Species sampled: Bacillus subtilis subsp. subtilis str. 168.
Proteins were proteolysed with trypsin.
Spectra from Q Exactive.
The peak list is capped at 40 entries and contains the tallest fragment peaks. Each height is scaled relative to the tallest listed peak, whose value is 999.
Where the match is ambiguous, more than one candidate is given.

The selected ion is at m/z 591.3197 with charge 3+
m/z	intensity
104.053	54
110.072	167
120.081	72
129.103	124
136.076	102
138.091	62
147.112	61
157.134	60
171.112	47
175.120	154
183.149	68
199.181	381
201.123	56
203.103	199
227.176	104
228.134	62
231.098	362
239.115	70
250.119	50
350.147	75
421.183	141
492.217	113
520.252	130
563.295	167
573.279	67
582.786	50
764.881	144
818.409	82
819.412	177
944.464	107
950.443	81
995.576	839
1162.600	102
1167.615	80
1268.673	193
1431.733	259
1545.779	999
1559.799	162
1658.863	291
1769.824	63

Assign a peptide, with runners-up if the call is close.
ILNYTGDHRAETILR, 99%

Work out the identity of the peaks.
y1 175.120 | y8 995.576 | y10 1167.615 | y11 1268.673 | y12 1431.733 | y13 1545.779 | y14 1658.863 | b2 227.176 | y13-NH3++ 764.881 | a2 199.181 | int(ET-CO) 203.103 | int(LN) 228.134 | int(ET) 231.098 | imm. H 110.072 | imm. Y 136.076

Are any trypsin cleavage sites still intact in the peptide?
Missed cleavages: 1; C-terminal to R9.